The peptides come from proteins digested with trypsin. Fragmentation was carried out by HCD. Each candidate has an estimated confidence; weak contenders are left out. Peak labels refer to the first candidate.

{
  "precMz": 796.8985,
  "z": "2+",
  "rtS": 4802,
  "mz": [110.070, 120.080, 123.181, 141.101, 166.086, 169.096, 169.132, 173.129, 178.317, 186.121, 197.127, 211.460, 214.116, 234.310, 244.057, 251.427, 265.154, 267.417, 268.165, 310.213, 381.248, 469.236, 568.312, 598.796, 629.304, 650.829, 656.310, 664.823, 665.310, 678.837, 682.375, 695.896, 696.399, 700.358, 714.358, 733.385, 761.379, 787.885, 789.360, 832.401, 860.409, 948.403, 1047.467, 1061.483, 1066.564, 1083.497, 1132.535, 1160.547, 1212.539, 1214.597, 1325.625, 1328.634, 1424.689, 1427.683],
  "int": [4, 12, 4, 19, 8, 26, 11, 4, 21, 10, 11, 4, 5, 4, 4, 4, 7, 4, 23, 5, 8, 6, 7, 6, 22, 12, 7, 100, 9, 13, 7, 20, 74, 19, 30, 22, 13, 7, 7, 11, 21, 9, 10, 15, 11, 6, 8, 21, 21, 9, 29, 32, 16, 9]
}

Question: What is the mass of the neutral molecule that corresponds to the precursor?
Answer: 1591.782 Da, where the mass equals 2 times (m/z − 1.00728).

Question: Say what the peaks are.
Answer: 110.070 = imm. H | 120.080 = imm. F | 141.101 = a2 | 166.086 = y1 | 169.096 = b2 | 169.132 = PV-CO internal | 186.121 = NV-CO internal | 197.127 = PV internal | 214.116 = NV internal | 265.154 = y2 | 268.165 = b3 | 310.213 = PVL internal | 381.248 = b4 | 469.236 = PGSLN internal | 598.796 = b11-H2O++ | 656.310 = b12-NH3++ | 664.823 = b12++ | 714.358 = b13++ | 733.385 = y7 | 761.379 = y13++ | 787.885 = precursor-H2O++ | 860.409 = b7 | 1083.497 = b10-H2O | 1212.539 = y10 | 1214.597 = b11 | 1325.625 = y11 | 1328.634 = b12 | 1424.689 = y12

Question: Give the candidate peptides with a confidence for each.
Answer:
- APVLNC(nem)HPGSLNVF: 0.99

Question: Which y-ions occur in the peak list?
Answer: y1, y2, y7, y10, y11, y12 and y13.

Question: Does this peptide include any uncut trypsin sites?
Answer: None were missed.